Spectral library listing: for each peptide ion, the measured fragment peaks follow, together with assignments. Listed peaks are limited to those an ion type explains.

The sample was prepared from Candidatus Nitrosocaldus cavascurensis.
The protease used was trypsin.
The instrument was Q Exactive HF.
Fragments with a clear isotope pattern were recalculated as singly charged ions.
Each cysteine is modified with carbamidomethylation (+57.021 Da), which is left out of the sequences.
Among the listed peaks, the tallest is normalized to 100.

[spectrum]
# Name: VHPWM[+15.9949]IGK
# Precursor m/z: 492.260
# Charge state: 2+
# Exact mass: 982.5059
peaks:
[884.441,15] y7
[747.385,86] y6
[683.387,60] y6-CH4SO
[650.332,4] y5
[601.278,3] internal-PWM[+15.9949]IG
[544.258,8] internal-PWM[+15.9949]I
[464.254,10] y4
[431.174,35] internal-PWM[+15.9949]
[400.256,9] y4-CH4SO
[237.134,100] b2
[209.140,31] a2
[204.134,3] y2
[186.124,4] y2-H2O
[147.113,14] y1
[130.086,7] y1-NH3
[129.102,20] y1-H2O
[110.071,31] immonium H
[86.097,24] immonium L/I
[84.081,15] immonium K-NH3
[72.081,16] immonium V
[70.066,12] immonium P
Probability correct: 98%

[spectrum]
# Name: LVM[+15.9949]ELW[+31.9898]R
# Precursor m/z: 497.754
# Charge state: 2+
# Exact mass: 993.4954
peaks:
[881.414,7] y6
[817.417,10] y6-CH4SO
[782.349,64] y5
[718.351,81] y5-CH4SO
[635.314,35] y4
[617.303,5] y4-H2O
[506.272,16] y3
[489.242,4] b4
[441.213,4] y6++
[409.213,8] y6-CH4SO++
[393.187,6] y2
[376.160,6] y2-NH3
[213.160,22] b2
[185.165,78] a2
[175.119,13] y1
[112.087,3] immonium R-NH3
[86.097,100] immonium L/I
[84.045,4] immonium E-H2O
[72.081,36] immonium V
Probability correct: 90%